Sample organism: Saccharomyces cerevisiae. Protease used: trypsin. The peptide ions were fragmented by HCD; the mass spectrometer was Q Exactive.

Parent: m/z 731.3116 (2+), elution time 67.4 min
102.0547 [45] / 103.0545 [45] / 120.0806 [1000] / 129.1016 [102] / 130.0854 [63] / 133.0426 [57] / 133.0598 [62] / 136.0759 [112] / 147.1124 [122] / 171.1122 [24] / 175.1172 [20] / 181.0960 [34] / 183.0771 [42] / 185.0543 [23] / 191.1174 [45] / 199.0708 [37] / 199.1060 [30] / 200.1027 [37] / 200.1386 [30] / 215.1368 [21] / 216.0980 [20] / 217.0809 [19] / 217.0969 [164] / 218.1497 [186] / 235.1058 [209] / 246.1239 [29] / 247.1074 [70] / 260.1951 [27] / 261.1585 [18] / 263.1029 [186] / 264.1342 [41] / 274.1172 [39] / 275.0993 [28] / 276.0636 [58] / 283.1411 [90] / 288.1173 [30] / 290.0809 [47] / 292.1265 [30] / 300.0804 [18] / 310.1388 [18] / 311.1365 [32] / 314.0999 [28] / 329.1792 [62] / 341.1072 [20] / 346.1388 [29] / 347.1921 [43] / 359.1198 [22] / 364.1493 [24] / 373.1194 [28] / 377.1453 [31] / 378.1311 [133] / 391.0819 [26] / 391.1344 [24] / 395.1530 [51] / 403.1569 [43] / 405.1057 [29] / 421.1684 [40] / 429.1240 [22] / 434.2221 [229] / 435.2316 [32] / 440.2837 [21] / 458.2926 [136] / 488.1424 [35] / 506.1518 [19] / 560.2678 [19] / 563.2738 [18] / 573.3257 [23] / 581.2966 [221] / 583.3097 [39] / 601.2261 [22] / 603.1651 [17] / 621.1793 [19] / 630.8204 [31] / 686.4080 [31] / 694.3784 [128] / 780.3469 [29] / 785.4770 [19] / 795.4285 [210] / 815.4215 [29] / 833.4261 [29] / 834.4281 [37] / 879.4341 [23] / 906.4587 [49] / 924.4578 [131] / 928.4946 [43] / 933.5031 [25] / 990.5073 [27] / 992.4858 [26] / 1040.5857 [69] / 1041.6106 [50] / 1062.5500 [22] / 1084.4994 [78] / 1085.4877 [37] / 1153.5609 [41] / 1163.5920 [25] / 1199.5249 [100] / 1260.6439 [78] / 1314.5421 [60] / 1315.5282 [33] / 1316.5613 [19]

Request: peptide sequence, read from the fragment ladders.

Precursor m/z 731.3116, charge 2+, neutral mass 1460.609 Da.

y series | from C-terminus | start H2O + H+ (19.018):
y1 147.1124: +128.0946 = K
y2 218.1497: +71.0373 = A
y3 347.1921: +129.0424 = E
y4 434.2221: +87.0300 = S
y5 581.2966: +147.0745 = F
y6 694.3784: +113.0818 = L/I
y7 795.4285: +101.0501 = T
y8 924.4578: +129.0293 = E
y9 1084.4994: +160.0416 = C(+57.02)
y10 1199.5249: +115.0255 = D
y11 1314.5421: +115.0172 = D
Last y -> MH+ (whole peptide): 147.07 = F

b ions: N-terminus first, starting mass one proton (1.007):
b2 263.1029: +262.0956 = a gap (could be D + F, or M + M, in either order)
b3 378.1311: +115.0282 = D
b? 1315.5282: +937.3971 = an unassigned stretch
MH+ minus water minus the last b ion: 128.08 = K

Matched to FDDC[+57.0215]ETLFSEAK, 1460.613 Da calc. These steps cannot tell L from I.

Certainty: 99%
Interpreted peaks: 147.1124 [y1+], 218.1497 [y2+], 347.1921 [y3+], 434.2221 [y4+], 581.2966 [y5+], 694.3784 [y6+], 795.4285 [y7+], 924.4578 [y8+], 1084.4994 [y9+], 1199.5249 [y10+], 1314.5421 [y11+], 263.1029 [b2+], 378.1311 [b3+], 1315.5282 [b11+], 129.1016 [y1-H2O+], 130.0854 [y1-NH3+], 200.1386 [y2-H2O+], 329.1792 [y3-H2O+], 563.2738 [y5-H2O+], 906.4587 [y8-H2O+], 235.1058 [a2+], 199.0708 [int SE-H2O], 217.0809 [int SE], 261.1585 [int LF], 276.0636 [int DC[+57.0215]], 288.1173 [int SEA], 290.0809 [int C[+57.0215]E], 346.1388 [int FSE-H2O], 364.1493 [int FSE], 405.1057 [int DC[+57.0215]E], 506.1518 [int DC[+57.0215]ET], 102.0547 [E immonium], 120.0806 [F immonium], 133.0426 [C(cam) immonium]